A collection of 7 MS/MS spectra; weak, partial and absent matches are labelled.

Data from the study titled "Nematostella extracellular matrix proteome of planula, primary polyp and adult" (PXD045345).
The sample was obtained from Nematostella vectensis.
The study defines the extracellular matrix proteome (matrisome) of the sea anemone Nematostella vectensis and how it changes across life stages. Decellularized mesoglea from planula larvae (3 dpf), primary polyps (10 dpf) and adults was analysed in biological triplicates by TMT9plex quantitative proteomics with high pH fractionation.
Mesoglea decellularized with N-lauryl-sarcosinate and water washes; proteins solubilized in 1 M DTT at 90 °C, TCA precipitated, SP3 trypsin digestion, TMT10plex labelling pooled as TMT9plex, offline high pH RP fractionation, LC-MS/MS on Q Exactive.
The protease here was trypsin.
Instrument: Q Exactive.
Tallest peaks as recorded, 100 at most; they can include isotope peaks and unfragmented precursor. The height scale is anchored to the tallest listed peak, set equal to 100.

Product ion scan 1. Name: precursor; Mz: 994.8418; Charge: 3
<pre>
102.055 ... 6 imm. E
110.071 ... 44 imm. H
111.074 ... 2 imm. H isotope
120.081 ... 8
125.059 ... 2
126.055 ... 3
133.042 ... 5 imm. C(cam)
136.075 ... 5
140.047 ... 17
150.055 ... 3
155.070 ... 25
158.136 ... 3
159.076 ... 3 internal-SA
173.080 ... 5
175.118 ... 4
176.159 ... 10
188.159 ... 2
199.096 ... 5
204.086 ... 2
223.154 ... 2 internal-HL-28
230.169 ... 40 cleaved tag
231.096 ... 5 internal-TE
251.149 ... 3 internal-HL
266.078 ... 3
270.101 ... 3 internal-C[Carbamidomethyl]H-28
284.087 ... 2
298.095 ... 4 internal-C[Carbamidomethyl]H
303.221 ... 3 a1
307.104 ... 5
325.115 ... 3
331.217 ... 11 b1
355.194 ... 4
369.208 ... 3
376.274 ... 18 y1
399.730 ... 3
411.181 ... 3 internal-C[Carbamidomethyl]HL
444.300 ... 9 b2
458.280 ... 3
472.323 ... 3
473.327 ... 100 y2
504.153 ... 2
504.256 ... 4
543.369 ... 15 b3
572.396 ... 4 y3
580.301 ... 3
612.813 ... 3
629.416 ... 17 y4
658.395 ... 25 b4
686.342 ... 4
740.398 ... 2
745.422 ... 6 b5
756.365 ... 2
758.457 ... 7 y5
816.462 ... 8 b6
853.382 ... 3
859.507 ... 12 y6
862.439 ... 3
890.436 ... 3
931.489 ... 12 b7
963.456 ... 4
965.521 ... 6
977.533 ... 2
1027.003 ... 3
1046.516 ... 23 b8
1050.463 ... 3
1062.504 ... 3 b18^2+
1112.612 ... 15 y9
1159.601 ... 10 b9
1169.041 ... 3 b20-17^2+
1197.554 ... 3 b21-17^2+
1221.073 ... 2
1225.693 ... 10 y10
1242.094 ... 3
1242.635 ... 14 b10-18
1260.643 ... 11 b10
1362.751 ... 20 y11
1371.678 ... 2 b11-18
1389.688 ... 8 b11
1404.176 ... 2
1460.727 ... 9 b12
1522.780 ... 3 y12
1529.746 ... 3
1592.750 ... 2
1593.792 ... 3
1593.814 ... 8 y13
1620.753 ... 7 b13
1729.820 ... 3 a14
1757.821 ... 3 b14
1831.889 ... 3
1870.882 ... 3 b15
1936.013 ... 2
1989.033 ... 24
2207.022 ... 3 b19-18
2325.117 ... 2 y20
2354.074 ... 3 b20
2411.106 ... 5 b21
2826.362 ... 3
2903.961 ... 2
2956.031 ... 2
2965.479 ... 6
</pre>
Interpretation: [TMT6plex]-TLVDSADDLTEAC[Carbamidomethyl]HLN[Ammonia-loss]GVTEGVPK[TMT6plex]
P(correct): 0.70
Other possibilities: other (prob. 0.30)

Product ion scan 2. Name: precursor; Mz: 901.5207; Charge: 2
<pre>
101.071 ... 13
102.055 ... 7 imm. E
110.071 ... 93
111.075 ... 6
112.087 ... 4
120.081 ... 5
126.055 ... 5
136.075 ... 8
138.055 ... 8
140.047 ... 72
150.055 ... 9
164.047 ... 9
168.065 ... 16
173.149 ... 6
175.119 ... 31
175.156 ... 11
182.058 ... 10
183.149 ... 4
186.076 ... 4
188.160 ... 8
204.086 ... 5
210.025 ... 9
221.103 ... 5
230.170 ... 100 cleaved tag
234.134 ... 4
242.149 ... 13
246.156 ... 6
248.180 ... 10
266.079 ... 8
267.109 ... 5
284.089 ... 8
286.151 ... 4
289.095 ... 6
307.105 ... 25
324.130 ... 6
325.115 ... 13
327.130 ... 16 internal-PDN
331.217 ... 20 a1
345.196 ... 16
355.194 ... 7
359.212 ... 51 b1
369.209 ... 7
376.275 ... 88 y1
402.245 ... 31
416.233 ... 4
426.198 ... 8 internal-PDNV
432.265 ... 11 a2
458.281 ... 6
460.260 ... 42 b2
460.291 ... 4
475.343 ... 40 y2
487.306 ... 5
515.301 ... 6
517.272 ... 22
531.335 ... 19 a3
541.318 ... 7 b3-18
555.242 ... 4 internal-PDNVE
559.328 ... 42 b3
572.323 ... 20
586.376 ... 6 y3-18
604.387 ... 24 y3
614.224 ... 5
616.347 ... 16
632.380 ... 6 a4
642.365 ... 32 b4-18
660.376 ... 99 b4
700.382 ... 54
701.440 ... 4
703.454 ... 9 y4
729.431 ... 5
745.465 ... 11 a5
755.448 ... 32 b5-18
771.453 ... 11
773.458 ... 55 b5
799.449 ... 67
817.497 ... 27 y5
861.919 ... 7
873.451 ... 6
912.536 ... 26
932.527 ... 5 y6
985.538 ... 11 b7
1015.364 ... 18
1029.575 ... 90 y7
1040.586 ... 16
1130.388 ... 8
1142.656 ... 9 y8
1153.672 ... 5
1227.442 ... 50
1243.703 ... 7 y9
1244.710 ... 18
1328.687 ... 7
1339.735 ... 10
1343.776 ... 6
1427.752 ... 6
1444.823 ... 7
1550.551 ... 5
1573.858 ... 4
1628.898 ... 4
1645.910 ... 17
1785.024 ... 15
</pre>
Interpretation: [TMT6plex]-ETVTIPDNVEVK[TMT6plex]
P(correct): 0.99
Source protein: Large ribosomal subunit protein uL6 (NEMVEDRAFT_v1g242566, A7S3C2); Organism: Nematostella vectensis; Peptide ends: one end was not made by the enzyme

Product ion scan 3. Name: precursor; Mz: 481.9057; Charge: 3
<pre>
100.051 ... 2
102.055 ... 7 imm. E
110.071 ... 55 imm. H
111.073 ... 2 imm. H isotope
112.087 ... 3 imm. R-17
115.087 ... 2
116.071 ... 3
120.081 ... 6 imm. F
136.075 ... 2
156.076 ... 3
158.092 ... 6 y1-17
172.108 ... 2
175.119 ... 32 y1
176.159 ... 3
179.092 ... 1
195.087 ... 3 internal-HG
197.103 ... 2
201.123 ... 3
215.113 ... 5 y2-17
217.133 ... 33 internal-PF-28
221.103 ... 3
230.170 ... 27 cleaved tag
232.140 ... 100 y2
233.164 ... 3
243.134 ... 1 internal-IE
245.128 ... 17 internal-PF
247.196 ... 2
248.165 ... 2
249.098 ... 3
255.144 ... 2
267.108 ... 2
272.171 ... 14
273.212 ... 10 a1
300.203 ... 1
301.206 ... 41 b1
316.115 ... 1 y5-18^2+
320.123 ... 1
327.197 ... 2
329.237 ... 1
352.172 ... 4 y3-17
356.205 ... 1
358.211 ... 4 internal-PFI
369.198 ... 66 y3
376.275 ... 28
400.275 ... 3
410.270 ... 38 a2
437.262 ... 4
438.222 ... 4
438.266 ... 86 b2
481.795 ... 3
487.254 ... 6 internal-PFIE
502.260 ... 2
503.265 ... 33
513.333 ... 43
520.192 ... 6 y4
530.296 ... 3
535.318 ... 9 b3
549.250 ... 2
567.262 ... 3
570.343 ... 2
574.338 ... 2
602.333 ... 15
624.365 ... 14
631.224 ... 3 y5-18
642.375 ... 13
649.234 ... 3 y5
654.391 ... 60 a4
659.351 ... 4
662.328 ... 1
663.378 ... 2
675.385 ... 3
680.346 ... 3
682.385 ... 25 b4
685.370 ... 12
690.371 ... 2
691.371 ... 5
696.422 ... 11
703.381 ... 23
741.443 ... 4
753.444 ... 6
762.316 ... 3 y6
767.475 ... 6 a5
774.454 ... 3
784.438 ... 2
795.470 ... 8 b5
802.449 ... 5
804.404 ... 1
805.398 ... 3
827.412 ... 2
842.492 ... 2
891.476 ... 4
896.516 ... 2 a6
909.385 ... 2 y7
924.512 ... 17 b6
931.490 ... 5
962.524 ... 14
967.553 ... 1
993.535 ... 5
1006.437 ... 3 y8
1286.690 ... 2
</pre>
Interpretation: [TMT6plex]-AHPFIEC[Trioxidation]HGR
P(correct): 0.90

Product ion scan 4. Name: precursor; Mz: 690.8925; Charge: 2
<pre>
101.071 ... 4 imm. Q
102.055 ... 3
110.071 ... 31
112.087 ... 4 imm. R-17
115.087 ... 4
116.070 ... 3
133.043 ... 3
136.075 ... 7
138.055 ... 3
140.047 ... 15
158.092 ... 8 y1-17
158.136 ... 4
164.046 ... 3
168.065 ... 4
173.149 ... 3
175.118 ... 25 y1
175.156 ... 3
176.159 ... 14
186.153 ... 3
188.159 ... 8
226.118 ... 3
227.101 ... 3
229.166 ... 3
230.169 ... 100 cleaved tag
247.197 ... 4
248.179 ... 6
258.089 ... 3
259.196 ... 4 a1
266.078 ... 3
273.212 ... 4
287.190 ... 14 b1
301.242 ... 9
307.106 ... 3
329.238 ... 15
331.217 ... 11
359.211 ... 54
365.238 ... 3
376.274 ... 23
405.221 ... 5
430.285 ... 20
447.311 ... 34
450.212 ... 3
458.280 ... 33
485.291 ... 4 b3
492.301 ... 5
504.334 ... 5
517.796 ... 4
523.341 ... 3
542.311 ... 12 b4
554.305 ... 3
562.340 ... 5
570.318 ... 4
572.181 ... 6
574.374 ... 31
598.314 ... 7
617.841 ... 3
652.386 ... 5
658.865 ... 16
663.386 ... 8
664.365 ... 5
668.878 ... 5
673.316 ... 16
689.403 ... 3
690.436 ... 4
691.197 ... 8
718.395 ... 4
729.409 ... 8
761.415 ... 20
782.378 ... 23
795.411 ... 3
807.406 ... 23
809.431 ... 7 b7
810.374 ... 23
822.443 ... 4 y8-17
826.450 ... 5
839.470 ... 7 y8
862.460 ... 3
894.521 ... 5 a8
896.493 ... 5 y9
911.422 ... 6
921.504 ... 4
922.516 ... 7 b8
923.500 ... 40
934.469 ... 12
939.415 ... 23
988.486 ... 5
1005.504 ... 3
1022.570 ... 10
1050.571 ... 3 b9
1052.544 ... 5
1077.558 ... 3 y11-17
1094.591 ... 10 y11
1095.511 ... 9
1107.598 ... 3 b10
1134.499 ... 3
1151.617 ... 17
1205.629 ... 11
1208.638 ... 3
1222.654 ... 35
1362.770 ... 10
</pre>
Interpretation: [TMT6plex]-GPTGPP[Oxidation]GLQGVR
P(correct): 0.35
Other possibilities: other (prob. 0.65)

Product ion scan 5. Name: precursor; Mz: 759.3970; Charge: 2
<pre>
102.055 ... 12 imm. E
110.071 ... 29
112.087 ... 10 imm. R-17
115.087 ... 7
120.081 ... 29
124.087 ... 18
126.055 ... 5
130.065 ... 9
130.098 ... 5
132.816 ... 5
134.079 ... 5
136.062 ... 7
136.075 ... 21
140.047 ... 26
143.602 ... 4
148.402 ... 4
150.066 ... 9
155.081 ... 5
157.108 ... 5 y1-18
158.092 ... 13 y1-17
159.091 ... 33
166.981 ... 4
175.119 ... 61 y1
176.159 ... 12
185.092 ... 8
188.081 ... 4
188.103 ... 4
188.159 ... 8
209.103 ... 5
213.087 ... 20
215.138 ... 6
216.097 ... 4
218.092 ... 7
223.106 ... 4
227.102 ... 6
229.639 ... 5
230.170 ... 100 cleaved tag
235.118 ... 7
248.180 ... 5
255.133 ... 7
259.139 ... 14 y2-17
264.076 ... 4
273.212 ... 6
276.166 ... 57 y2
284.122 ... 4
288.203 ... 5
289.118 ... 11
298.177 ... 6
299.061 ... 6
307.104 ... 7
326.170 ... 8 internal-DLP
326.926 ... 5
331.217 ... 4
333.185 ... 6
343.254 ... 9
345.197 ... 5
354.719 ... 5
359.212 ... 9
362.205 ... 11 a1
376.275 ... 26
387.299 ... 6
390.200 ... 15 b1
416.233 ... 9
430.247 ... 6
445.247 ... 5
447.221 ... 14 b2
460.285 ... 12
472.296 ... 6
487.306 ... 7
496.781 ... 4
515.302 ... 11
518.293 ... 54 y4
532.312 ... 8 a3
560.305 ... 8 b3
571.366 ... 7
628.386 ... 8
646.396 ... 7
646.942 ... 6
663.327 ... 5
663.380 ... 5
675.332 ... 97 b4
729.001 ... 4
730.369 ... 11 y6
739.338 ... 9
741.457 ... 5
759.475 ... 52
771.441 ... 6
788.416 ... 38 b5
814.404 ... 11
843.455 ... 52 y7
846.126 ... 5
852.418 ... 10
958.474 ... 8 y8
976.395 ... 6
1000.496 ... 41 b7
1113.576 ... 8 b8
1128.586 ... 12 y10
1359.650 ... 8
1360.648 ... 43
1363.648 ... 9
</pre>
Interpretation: [TMT6plex]-C[Carbamidomethyl]GIDLPDLETR
P(correct): 0.99
Peptide ends: one end was not made by the enzyme

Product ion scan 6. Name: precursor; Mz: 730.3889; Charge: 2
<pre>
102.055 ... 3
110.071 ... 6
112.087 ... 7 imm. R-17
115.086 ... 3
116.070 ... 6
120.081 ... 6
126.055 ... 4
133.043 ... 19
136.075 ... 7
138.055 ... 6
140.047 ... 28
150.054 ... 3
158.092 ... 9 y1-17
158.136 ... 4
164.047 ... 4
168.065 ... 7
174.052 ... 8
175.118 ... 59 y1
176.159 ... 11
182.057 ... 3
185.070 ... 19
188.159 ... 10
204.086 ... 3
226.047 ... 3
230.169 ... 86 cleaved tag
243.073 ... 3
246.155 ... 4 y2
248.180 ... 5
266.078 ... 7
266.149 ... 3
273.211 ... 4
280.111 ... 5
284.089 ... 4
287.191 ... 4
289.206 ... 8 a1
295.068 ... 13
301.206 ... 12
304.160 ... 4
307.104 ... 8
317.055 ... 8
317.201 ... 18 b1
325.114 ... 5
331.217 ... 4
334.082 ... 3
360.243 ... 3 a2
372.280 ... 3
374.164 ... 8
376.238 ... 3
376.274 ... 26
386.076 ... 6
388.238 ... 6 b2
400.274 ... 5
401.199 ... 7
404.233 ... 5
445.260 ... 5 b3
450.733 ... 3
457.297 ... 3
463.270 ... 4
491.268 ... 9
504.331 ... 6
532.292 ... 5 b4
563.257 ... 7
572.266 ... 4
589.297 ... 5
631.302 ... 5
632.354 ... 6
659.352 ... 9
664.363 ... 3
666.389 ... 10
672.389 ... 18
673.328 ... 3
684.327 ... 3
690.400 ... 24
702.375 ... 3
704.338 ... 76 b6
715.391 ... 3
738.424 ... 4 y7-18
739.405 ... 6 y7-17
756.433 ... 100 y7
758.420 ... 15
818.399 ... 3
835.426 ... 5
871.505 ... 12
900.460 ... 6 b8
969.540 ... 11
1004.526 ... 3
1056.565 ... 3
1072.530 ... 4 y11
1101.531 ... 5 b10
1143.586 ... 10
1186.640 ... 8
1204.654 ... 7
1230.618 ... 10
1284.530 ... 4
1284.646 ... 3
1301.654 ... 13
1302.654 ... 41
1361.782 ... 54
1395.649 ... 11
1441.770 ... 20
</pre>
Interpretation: [TMT6plex]-SAGSGDPVSNLAR
P(correct): 0.99
Source protein: VWFA domain-containing protein (NEMVEDRAFT_v1g207953, A7S7E3); Organism: Nematostella vectensis; Peptide ends: one end was not made by the enzyme

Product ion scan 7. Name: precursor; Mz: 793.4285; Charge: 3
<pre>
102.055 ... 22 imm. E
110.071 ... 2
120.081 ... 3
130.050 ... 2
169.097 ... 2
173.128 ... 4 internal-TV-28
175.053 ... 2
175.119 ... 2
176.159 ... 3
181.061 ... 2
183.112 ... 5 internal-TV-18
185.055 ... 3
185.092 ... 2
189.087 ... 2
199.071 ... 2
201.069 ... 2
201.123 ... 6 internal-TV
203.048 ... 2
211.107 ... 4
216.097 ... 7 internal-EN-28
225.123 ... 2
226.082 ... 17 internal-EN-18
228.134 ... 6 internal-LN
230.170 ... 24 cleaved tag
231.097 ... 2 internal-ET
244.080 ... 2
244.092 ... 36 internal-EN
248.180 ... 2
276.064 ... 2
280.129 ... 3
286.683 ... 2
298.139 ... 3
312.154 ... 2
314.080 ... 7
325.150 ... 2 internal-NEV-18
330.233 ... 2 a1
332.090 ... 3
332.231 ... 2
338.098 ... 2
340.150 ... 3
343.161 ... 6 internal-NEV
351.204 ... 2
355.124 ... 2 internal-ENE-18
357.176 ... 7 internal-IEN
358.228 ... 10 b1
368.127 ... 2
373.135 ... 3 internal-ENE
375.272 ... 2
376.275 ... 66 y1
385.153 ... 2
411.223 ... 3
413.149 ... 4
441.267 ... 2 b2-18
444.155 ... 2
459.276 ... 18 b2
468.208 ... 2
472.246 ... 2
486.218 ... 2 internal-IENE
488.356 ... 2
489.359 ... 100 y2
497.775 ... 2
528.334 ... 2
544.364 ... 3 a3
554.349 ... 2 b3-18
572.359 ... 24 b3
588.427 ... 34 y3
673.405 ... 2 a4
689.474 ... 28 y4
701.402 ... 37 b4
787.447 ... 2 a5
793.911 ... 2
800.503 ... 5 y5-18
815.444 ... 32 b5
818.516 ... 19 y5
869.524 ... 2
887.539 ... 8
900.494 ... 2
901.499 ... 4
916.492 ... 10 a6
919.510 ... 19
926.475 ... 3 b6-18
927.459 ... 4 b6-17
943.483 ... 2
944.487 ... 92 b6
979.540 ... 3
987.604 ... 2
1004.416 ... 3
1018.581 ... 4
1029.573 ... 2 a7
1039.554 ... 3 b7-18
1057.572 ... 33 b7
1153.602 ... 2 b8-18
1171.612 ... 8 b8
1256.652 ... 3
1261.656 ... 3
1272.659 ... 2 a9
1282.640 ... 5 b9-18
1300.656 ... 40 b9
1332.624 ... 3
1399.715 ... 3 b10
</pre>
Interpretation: [TMT6plex]-QTIENELNEVC[Carbamidomethyl]ETVLK[TMT6plex] via the M+1 peak
P(correct): 0.99
Source protein: 14-3-3 domain-containing protein (NEMVEDRAFT_v1g184113, A7S0E0); Organism: Nematostella vectensis